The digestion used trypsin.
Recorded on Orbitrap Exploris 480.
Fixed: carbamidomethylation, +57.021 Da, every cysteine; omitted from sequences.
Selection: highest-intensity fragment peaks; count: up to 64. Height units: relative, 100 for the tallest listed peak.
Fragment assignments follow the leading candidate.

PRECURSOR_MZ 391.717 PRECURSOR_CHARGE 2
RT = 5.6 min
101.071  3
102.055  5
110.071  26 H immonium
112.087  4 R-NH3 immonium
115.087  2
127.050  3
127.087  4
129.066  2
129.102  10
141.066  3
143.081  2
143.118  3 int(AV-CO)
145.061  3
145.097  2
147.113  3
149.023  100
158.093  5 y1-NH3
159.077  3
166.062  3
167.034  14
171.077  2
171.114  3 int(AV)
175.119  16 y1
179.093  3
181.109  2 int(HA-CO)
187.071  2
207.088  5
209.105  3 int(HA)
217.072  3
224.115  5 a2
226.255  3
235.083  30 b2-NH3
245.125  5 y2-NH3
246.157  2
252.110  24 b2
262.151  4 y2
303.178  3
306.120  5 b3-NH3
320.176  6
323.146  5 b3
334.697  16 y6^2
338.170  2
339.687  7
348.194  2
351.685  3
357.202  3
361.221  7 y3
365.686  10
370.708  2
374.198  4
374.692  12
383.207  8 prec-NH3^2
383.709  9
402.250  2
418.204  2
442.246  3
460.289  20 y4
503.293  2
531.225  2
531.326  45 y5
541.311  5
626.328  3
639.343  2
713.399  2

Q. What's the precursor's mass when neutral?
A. 781.419 Da [(m/z − 1.00728) × 2].

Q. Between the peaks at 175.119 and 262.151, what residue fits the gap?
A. It works out to 87.032, which fits serine (S) (residue mass 87.032).

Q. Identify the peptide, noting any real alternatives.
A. NHAVVSR
P(correct): 0.99

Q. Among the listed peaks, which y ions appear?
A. y1, y2, y3, y4, y5 and y6.

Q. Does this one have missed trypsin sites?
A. Missed cleavages: none.

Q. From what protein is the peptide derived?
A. Lactotransferrin (LTF, P02788), residues 615 to 621 (not unique: other genes encoding it, 1).